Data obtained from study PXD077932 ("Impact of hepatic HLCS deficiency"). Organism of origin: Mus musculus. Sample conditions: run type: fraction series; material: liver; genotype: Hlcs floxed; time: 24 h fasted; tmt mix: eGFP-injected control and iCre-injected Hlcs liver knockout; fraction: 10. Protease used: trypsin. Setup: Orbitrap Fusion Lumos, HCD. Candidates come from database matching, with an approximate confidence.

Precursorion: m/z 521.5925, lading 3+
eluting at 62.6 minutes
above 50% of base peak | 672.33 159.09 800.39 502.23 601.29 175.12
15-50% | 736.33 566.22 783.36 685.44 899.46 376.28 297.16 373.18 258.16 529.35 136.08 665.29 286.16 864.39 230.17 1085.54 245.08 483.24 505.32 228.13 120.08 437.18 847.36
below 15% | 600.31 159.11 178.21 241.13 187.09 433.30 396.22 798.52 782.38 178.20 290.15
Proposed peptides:
1. AGVSVWVQAVEM[+15.9949]DR (secure, 99%)
Monoisotopic mass: 1561.7559 Da | Error: -0.1 ppm | Explained intensity: 65% | Bond coverage: 9 of 13 | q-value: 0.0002 | Protein's organism: Mus musculus | Observed mass: 1561.756 Da
Ions assigned: imm W = 159.09; y1 = 175.12; b3 = 228.13; y2 = 290.15; b4-H2O = 297.16; y3-CH4SO = 373.18; b5-H2O = 396.22; y3 = 437.18; y4-CH4SO = 502.23; y4 = 566.22; b6 = 600.31; y5-CH4SO = 601.29; y5 = 665.29; y6-CH4SO = 672.33; y6 = 736.33; y7-CH4SO = 800.39; y7-NH3 = 847.36; y7 = 864.39; y8-CH4SO = 899.46; y9-CH4SO = 1085.54